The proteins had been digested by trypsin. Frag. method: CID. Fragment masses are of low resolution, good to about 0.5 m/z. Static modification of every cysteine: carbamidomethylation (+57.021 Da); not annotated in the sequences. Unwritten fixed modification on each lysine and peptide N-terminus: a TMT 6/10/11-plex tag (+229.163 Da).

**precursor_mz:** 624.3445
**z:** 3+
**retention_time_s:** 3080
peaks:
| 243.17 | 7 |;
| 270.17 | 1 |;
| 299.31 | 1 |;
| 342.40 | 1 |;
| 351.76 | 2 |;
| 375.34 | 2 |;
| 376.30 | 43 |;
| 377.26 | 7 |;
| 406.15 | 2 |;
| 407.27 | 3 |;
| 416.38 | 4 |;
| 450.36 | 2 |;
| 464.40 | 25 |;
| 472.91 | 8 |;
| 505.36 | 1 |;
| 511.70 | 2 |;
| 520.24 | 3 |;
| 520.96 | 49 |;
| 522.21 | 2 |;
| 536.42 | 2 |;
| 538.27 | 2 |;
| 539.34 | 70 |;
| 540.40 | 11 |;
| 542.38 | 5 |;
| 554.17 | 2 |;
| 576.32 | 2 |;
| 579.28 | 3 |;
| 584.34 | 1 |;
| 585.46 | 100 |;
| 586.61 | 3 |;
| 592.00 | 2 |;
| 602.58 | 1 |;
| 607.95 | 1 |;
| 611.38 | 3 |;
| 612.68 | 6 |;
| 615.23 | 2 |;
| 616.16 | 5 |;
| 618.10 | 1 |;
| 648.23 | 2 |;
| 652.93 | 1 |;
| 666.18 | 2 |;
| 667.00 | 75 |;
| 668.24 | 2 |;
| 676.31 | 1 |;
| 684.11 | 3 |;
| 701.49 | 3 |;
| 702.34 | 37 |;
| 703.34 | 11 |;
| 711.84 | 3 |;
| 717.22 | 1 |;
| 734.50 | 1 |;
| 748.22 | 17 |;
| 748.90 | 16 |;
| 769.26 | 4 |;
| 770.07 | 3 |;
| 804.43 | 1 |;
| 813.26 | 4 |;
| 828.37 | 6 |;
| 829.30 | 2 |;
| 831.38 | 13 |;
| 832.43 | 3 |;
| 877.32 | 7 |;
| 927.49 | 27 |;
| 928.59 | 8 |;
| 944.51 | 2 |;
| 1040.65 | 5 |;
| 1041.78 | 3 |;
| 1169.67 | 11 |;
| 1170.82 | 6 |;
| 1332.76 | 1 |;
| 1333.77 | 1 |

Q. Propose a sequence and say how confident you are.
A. LTGDPDVLEYYK
Conf.: almost certain
Lower-ranked matches: -

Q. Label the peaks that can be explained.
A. b9++ = 585.46, b10++ = 667.00, y2 = 539.34, b8++ = 520.96, y1 = 376.30, y3 = 702.34, b7 = 927.49, b7++ = 464.40, b11++ = 748.22, y4 = 831.38, y2 isotope = 540.40, b9 = 1169.67, y3 isotope = 703.34, y5++ = 472.91, b7 isotope = 928.59, y1 isotope = 377.26, b6 = 828.37, b9 isotope = 1170.82, b4 = 616.16, b8 = 1040.65, y4 isotope = 832.43, b8 isotope = 1041.78, y5 = 944.51, y3++ = 351.76, b6 isotope = 829.30

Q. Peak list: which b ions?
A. b4, b6, b7, b8, b9, b10 and b11.

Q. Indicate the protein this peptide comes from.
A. GRB2-associated-binding protein 1 (GAB1, Q13480), residues 38 to 49.